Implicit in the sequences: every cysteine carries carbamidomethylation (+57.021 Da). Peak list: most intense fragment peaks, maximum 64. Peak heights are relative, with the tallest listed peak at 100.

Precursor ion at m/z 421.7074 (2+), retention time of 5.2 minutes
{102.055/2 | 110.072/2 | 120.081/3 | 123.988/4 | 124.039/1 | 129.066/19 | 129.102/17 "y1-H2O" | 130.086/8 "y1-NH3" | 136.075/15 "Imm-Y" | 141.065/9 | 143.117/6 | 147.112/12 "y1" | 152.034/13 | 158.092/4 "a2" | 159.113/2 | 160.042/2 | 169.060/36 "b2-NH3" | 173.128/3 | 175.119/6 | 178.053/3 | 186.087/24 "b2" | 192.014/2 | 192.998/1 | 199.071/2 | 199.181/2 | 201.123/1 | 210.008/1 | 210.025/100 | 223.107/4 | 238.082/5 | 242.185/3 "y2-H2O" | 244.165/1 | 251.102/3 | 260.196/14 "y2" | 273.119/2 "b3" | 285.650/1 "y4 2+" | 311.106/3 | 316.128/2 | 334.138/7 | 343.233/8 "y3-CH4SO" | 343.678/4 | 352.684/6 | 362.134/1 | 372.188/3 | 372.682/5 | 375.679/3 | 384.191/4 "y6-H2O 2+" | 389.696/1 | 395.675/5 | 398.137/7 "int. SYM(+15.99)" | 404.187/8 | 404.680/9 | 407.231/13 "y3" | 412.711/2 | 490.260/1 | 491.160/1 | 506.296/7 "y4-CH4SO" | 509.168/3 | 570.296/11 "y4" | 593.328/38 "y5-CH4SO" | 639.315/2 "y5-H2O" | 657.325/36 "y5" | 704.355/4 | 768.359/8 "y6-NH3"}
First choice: GQSYM(+15.99)LK (0.99)
Chemical formula: C36H59N9O12S
Precursor error: -0.2 ppm
Share of listed intensity explained: 50%
Bonds covered: 5 of 6
Source protein: Major vault protein alpha (mvpA, P34118)
Residues: 400-406
Taxon: Dictyostelium discoideum
Residues the ladder does not order: G1-Q2

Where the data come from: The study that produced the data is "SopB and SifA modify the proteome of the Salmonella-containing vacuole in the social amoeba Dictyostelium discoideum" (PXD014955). The study's record names Dictyostelium discoideum and Salmonella enterica subsp. enterica serovar Typhimurium str. 14028S. Sample details: fraction: gel slice 3. The digesting enzyme was trypsin. Fragmentation was carried out by HCD, with Q Exactive as the instrument.